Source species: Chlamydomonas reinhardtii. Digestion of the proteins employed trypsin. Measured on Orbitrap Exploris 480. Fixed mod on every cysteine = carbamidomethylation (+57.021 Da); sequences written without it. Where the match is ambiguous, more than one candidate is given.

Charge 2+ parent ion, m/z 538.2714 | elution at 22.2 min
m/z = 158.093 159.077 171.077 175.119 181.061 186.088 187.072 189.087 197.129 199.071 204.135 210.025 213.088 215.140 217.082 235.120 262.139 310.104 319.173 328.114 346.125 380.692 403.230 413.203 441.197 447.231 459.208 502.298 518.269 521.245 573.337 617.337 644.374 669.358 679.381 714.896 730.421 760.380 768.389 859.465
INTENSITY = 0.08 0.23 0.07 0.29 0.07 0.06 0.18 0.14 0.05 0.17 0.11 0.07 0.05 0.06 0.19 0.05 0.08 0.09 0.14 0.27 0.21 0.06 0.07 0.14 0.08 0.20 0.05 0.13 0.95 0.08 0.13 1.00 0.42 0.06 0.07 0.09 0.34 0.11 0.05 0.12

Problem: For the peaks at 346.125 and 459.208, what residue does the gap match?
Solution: Observed difference: 113.083. Matching residue: leucine or isoleucine (L/I). Residue mass: 113.084.

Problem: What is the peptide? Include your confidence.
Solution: ESEIVAQSGR
Reliability: near certain
Other contenders: none found

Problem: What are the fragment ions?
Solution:
y(1)-NH3	158.093
y(1)	175.119
a(2)	189.087
b(2)-H2O	199.071
b(2)	217.082
y(3)	319.173
b(3)-H2O	328.114
b(3)	346.125
b(4)-H2O	441.197
y(4)	447.231
b(4)	459.208
y(5)	518.269
y(6)	617.337
y(7)	730.421
y(8)	859.465

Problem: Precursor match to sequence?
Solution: The error is -2.1 ppm, given a calculated m/z of 538.2726.

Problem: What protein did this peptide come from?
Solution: Protein translocase subunit SecA (CHLRE_12g517900v5, A0A2K3D3X9), residues 538 to 547.

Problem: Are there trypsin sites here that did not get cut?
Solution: Missed sites: 0.